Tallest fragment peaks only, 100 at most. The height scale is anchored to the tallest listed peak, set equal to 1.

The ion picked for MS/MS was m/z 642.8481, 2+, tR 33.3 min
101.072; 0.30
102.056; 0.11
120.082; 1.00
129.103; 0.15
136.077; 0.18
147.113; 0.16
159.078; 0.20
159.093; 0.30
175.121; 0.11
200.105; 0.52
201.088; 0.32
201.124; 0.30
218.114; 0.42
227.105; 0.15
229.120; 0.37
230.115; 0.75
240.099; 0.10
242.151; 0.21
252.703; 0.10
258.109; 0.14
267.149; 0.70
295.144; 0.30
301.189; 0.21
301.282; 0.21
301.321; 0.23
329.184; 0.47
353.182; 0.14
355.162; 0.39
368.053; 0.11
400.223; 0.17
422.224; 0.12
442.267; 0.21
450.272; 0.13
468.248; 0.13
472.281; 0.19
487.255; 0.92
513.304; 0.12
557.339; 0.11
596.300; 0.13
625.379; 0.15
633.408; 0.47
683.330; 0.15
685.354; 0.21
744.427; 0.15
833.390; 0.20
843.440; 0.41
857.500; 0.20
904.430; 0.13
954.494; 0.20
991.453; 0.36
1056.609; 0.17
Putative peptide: TGAVIASPEQLQA, probability 0.99
Modified residues: none
Elemental formula: C55H93N15O20
Precursor mass error: +7.4 ppm
Bonds covered: 8 of 12
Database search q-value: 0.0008
Neutral mass: 1283.682 Da
Specificity: one end was not made by the enzyme
Order not fixed by the main ion series: T1-G2, P8-Q10, Q12-A13
Fragment ions: {"b3+": 230.12, "y2-H2O+": 200.11, "b4+": 329.18, "y2+": 218.11, "internal-PEQ": 355.16, "y2-NH3+": 201.09, "imm. Q": 101.07, "b5+": 442.27, "y6+": 685.35, "a4+": 301.19, "b10+": 954.49, "b2+": 159.08, "internal-PEQL": 468.25, "b6+": 513.30, "imm. E": 102.06}

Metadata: The sample was prepared from Homo sapiens. The sample: material: explant culture medium; clinical group: normal (Collins grade 0-1); treatment: mechanical injury + TNF-alpha/IL-6/sIL-6R; dose: 60% strain impact; 25 ng/mL TNF-alpha + 50 ng/mL IL-6 + 250 ng/mL sIL-6R; time: pooled medium days 3-21; medium: low-glucose phenol red-free DMEM. The proteins had been digested by trypsin. Instrument and fragmentation method: Q Exactive HF-X, HCD.